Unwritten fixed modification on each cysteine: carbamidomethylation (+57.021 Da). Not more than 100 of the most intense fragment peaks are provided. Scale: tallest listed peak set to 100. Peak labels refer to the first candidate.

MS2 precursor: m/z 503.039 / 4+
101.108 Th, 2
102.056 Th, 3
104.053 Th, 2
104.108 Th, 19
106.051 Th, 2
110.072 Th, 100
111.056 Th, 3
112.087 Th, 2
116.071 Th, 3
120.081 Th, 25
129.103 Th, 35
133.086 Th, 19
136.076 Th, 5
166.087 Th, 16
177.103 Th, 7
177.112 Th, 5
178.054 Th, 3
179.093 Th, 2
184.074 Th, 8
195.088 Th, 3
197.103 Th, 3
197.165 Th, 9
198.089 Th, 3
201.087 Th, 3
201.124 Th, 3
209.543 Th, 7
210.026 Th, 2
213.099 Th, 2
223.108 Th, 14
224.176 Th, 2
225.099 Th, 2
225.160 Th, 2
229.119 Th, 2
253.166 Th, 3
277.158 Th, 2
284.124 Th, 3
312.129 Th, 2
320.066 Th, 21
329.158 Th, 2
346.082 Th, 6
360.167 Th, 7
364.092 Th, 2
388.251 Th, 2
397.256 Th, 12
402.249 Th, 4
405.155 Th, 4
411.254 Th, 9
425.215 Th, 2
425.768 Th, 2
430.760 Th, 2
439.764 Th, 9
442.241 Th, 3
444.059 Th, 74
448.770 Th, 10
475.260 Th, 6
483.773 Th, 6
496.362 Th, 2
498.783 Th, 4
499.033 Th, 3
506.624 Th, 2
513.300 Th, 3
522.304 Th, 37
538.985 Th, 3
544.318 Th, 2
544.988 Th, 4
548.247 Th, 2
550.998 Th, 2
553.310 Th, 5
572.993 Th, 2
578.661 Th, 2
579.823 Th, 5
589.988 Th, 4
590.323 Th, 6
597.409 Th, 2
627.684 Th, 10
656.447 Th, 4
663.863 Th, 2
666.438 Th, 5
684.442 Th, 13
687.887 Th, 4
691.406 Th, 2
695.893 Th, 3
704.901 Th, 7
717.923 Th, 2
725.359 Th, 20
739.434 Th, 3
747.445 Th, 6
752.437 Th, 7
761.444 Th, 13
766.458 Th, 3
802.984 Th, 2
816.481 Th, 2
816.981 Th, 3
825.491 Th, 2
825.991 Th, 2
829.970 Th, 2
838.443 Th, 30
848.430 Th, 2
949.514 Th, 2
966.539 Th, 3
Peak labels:
166.087 y1
223.108 y2
360.167 y3
548.247 y5
522.304 y9++
579.823 y10++
663.863 y12++
589.988 y16+++
627.684 y17+++
966.539 b9
483.773 b9++
825.491 b15++
513.300 y9-H2O++
224.176 b2-H2O
225.160 b2-NH3
553.310 b5-NH3
277.158 b5-NH3++
949.514 b9-NH3
475.260 b9-NH3++
816.481 b15-H2O++
816.981 b15-NH3++
101.108 a1
498.783 prec-NH3++++
284.124 internal-PAD
329.158 internal-GDR
442.241 internal-LGDR
496.362 internal-IRII
110.072 Imm-H
112.087 Imm-R-NH3
120.081 Imm-F
499.033 prec-NH3++++ isotope
590.323 y16+++ isotope
825.991 b15++ isotope
Top hit: KLGDRIPADIRIITSHGF (confidence 0.99)
Modified residues: none
Molecular formula: C90H149N27O25
Monoisotopic mass: 2008.1218 Da
Order not fixed by the main ion series: G3-I6, P7-A8, I10-I13, T14-S15

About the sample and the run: Taxon: Macrostomum lignano. Enzyme: Lys-N. The mass spectrometer used was Q Exactive, with HCD as the fragmentation method.